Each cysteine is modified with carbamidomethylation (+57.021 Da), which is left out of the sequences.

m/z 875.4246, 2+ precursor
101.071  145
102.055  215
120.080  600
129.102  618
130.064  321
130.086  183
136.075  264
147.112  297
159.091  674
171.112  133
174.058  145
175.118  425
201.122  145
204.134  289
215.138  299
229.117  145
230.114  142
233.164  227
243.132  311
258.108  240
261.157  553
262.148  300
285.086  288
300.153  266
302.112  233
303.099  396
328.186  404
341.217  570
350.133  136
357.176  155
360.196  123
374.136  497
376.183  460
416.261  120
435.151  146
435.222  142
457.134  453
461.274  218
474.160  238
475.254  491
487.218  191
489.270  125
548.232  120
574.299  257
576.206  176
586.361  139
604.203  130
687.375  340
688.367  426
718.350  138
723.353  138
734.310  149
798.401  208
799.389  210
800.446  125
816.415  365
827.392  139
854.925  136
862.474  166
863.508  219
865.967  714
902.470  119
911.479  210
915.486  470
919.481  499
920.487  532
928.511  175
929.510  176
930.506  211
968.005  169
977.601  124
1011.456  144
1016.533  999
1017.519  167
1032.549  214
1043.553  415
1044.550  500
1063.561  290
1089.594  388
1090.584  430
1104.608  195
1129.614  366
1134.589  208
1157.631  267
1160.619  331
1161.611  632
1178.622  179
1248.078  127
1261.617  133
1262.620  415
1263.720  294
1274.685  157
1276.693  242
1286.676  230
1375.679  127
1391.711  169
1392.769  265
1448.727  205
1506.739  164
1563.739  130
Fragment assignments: imm Q at 101.07, imm F at 120.08, y1-H2O+ at 129.10, y1-NH3+ at 130.09, y1+ at 147.11, imm W at 159.09, y2+ at 261.16, b2+ at 302.11, y3+ at 376.18, int. DGDF at 435.15, int. FLTV at 461.27, b4+ at 474.16, y4+ at 475.25, y6+ at 688.37, b6+ at 734.31, y7-H2O+ at 798.40, y7-NH3+ at 799.39, y7+ at 816.42, y8+ at 915.49, y9+ at 1016.53, y10+ at 1129.61, y11+ at 1276.69, y12+ at 1391.71, y13+ at 1448.73, y14+ at 1563.74
Peptide call: WDGDFLTVQNVVDNK
Confidence in the match: near certain, 99%
Formula: C78H116N20O26 | Theoretical neutral mass: 1748.8370 Da | Bond coverage: 13 of 14 | Source protein: Oxidoreductase (Mp_4g17890, A0AAF6BB03) | Taxon: Marchantia polymorpha | Residues the ladder does not order: N10-V11

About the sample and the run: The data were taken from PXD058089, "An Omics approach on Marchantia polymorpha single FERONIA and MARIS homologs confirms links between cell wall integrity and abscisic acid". This sample is of Marchantia polymorpha origin. The sample: run type: fraction series; material: thallus with rhizoids; pooled conditions: Tak-1, Tak-2, Mpfer-1, Mpmri-1; extract: strong cation exchange fractionation; fraction: SCX fraction 7. Enzymatic digestion was performed using trypsin. These are HCD spectra acquired on Q Exactive Plus.